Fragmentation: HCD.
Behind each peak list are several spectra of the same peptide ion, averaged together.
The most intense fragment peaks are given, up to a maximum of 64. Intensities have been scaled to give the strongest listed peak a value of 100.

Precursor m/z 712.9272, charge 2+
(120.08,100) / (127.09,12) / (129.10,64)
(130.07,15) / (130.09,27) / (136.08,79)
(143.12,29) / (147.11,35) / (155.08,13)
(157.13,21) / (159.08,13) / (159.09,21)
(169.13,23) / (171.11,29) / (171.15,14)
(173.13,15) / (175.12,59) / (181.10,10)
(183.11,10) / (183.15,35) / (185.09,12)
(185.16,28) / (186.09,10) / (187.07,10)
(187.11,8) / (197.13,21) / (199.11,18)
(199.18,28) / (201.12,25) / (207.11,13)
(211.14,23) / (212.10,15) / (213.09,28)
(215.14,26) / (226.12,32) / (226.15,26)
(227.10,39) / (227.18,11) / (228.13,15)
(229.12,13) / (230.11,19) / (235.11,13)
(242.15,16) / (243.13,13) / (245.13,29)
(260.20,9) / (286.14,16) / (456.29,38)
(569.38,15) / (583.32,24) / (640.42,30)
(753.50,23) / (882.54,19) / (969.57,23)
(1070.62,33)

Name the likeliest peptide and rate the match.
LLQTSELALPALR, 0.99

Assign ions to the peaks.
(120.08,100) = ? / (127.09,12) = ? / (129.10,64) = ?
(130.07,15) = ? / (130.09,27) = ? / (136.08,79) = ?
(143.12,29) = ? / (147.11,35) = ? / (155.08,13) = ?
(157.13,21) = ? / (159.08,13) = ? / (159.09,21) = ?
(169.13,23) = ? / (171.11,29) = ? / (171.15,14) = ?
(173.13,15) = ? / (175.12,59) = y1 / (181.10,10) = ?
(183.11,10) = ? / (183.15,35) = ? / (185.09,12) = ?
(185.16,28) = ? / (186.09,10) = ? / (187.07,10) = ?
(187.11,8) = ? / (197.13,21) = ? / (199.11,18) = ?
(199.18,28) = a2 / (201.12,25) = ? / (207.11,13) = ?
(211.14,23) = ? / (212.10,15) = ? / (213.09,28) = ?
(215.14,26) = ? / (226.12,32) = ? / (226.15,26) = ?
(227.10,39) = ? / (227.18,11) = b2 / (228.13,15) = ?
(229.12,13) = ? / (230.11,19) = ? / (235.11,13) = ?
(242.15,16) = ? / (243.13,13) = ? / (245.13,29) = ?
(260.20,9) = ? / (286.14,16) = ? / (456.29,38) = ?
(569.38,15) = y5 / (583.32,24) = ? / (640.42,30) = y6
(753.50,23) = y7 / (882.54,19) = y8 / (969.57,23) = b9
(1070.62,33) = y10

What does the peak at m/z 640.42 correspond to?
You are looking at y6 at m/z 640.42, which corresponds to the last 6 residues (ALPALR), charge 1+.

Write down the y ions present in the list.
y1, y5, y6, y7, y8 and y10.

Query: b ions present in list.
b2 and b9.

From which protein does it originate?
tRNA(Met) cytidine acetyltransferase TmcA (tmcA, P76562), residues 601 to 613.